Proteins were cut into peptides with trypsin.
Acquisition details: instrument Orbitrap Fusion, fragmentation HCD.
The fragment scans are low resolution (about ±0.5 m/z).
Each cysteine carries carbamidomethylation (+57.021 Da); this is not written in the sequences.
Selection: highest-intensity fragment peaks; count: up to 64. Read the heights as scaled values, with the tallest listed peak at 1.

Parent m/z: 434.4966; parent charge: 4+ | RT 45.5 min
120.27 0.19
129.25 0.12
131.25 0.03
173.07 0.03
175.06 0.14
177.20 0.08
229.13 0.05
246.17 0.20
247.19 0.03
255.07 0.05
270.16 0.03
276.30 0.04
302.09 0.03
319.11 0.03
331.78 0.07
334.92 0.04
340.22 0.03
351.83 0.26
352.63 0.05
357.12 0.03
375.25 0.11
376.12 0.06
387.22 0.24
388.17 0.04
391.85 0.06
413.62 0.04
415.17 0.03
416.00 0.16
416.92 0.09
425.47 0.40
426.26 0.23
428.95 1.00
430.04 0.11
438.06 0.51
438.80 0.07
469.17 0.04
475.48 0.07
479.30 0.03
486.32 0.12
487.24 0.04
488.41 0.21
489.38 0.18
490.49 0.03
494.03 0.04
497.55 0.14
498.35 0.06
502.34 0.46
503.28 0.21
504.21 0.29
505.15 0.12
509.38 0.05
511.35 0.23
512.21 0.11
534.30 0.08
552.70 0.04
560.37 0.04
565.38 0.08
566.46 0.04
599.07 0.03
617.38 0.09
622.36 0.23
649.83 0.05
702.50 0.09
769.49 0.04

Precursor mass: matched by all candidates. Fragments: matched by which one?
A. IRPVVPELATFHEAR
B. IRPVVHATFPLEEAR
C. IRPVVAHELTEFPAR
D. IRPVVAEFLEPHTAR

B, namely IRPVVHATFPLEEAR. b and y ions matched to peaks: 11 for A, 14 for B, 11 for C and 7 for D.

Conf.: 0.99
Marked peaks: 120.27 (imm. F); 175.06 (y1+); 229.13 (y2-NH3+); 246.17 (y2+); 270.16 (b2+); 351.83 (b6++); 375.25 (y3+); 387.22 (b7++); 428.95 (b8-H2O++); 438.06 (b8++); 486.32 (y4-H2O+); 497.55 (b13+++); 502.34 (b9-H2O++); 504.21 (y4+); 505.15 (y4+ 13C); 511.35 (b9++); 565.38 (b5+); 617.38 (y5+); 702.50 (b6+)